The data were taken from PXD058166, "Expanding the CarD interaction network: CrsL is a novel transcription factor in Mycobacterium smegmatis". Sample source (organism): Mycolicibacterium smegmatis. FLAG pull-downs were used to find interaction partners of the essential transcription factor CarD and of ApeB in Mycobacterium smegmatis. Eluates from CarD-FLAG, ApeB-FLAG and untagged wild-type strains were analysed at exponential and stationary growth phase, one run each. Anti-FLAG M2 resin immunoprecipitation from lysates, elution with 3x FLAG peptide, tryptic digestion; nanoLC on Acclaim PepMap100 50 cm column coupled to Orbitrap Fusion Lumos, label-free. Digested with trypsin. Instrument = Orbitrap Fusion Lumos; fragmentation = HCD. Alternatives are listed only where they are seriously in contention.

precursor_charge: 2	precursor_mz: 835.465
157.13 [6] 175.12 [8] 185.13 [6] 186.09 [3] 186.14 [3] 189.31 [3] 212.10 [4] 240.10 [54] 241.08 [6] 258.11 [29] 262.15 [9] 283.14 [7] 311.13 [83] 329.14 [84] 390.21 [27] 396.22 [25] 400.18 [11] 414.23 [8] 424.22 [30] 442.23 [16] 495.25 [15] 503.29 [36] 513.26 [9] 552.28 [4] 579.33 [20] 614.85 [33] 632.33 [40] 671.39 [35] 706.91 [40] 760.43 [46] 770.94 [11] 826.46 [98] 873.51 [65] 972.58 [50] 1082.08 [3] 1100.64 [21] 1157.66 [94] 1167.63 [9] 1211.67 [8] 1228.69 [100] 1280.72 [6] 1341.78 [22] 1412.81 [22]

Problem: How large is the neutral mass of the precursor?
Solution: 1668.915 Da, where the mass equals 2 times (m/z − 1.00728).

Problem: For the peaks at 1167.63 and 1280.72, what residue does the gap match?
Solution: The observed gap, 113.09, agrees with the residue mass of leucine or isoleucine (L/I), 113.08.

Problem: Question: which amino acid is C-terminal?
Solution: Arginine, R.

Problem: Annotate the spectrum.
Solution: 175.12 (y1); 262.15 (y2); 390.21 (y3); 503.29 (y4); 632.33 (y5); 760.43 (y6); 873.51 (y7); 972.58 (y8); 1100.64 (y9); 1157.66 (y10); 579.33 (y10(2+)); 1228.69 (y11); 614.85 (y11(2+)); 1341.78 (y12); 671.39 (y12(2+)); 1412.81 (y13); 706.91 (y13(2+)); 770.94 (y14(2+)); 258.11 (b2); 329.14 (b3); 442.23 (b4); 513.26 (b5); 1167.63 (b11); 1280.72 (b12); 1211.67 (y11-NH3); 240.10 (b2-H2O); 241.08 (b2-NH3); 311.13 (b3-H2O); 424.22 (b4-H2O); 495.25 (b5-H2O); 552.28 (b6-H2O); 414.23 (a4); 826.46 (precursor-H2O(2+)); 157.13 (int AI-CO); 185.13 (int AI); 186.09 (int GQ)

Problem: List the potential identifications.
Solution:
- EQAIAGQVLKEIQSR (confidence 0.99)

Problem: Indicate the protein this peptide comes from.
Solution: UvrABC system protein A (uvrA, A0QYW4), residues 463 to 477.

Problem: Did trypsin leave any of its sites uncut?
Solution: 1 missed: after K10.